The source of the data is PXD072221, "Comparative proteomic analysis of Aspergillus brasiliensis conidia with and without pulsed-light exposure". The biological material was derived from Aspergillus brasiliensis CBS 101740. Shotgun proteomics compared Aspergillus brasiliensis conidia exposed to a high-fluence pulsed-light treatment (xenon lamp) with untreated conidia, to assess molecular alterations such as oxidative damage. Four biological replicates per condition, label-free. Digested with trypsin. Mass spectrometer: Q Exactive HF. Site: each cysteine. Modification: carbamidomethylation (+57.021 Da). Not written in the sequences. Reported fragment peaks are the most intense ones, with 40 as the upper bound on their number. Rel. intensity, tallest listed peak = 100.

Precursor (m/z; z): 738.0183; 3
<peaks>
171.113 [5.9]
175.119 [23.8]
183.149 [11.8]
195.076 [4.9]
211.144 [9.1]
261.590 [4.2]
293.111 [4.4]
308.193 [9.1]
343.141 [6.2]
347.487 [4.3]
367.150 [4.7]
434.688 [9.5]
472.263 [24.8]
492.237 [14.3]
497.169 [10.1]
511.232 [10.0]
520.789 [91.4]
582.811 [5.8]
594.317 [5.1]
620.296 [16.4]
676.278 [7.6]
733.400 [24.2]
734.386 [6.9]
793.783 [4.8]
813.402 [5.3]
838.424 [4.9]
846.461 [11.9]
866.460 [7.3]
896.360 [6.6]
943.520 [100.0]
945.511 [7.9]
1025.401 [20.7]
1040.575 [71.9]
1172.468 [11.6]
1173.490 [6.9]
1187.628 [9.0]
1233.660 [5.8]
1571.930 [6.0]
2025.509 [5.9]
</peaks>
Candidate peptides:
#1 NPMSVM(+15.99)GYEFPPLLQTTDR: 98%
Mods: oxidation on M6 | Theoretical neutral mass: 2211.0340 Da | Error: -0.4 ppm | Intensity explained: 80% | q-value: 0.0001 | Species: Aspergillus brasiliensis | Residues whose order the peaks leave open: N1-M3, S4-M6, G7-Y8, T16-D18
Ions assigned:
175.12: y1
492.24: y4
620.30: y5
846.46: y7
943.52: y8
472.26: y8²⁺
1040.58: y9
520.79: y9²⁺
1187.63: y10
594.32: y10²⁺
343.14: b3
676.28: b6
896.36: b8
1025.40: b9
1172.47: b10
195.08: b2-NH3
511.23: b5-H2O
183.15: int PL-CO
211.14: int PL
293.11: int YE
308.19: int PPL
497.17: int M(+15.99)GYE